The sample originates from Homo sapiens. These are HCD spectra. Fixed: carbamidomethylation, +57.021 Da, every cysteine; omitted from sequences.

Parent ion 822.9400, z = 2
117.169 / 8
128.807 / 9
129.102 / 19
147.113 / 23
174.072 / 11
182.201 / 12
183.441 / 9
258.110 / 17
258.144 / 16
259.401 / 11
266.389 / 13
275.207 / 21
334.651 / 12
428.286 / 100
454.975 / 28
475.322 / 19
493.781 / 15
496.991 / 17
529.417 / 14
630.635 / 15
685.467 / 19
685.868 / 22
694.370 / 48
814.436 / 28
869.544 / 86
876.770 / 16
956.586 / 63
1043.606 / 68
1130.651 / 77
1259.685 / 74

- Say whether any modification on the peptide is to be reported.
  No modifications to list.

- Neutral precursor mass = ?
  1643.865 Da = 2 × (m/z − 1.00728).

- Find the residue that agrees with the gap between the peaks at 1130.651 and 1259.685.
  The interval measures 129.034 and matches glutamate (E), residue mass 129.043.

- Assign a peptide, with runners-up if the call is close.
  SGIQESSSPSPLSIKK
Estimated probability: 0.99

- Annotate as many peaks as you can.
  y1-H2O at 129.10, y1 at 147.11, int. QE at 258.11, b3 at 258.14, y2 at 275.21, y4 at 475.32, y6 at 685.47, y13-NH3²⁺ at 685.87, y13²⁺ at 694.37, precursor-NH3²⁺ at 814.44, y8 at 869.54, y9 at 956.59, y10 at 1043.61, y11 at 1130.65, y12 at 1259.69

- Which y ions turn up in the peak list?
  y1, y2, y4, y6, y8, y9, y10, y11, y12 and y13.

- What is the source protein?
  Calcium-binding and coiled-coil domain-containing protein 2 (CALCOCO2, Q13137), residues 381 to 396.